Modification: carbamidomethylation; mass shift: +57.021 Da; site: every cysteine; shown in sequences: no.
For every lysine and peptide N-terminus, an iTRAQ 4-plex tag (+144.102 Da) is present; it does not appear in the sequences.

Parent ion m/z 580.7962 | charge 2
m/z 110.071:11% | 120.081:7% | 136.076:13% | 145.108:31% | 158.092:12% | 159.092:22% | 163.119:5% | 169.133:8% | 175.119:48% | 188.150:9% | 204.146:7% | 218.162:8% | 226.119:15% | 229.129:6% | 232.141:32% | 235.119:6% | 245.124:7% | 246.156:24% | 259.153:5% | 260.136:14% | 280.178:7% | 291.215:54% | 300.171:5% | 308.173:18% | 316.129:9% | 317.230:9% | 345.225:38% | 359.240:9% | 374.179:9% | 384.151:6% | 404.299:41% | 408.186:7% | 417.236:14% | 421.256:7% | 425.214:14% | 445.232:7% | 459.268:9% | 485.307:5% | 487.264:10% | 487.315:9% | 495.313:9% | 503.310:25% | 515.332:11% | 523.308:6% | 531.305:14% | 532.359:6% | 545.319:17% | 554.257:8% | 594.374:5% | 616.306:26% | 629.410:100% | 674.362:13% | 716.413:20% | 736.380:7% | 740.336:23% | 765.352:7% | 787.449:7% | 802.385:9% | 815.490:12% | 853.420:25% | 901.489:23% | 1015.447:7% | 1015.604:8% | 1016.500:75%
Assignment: YIWEYSR
Est. probability: 0.98
Other contenders: none
Theoretical neutral mass: 1159.5784 Da | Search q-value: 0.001 | Source protein: Bifunctional glutamate/proline--tRNA ligase (Eprs1, Q8CGC7) | Protein positions: 419-425 | Species: Mus musculus | Precursor neutral mass: 1159.578 Da
Annotation: 136.076 [immonium Y], 145.108 [intact tag], 158.092 [y1-NH3], 159.092 [immonium W], 175.119 [y1], 245.124 [y2-NH3], 280.178 [a1], 308.173 [b1], 408.186 [y3-NH3], 421.256 [b2], 425.214 [y3], 554.257 [y4], 736.380 [b4], 740.336 [y5], 853.420 [y6]

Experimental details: Species sampled: Mus musculus. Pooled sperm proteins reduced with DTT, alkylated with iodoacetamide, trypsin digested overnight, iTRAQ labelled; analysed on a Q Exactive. The sample: material: sperm; itraq mix: Cmtm4 knockout and wild type. The protease used was trypsin. Instrument of acquisition: Q Exactive.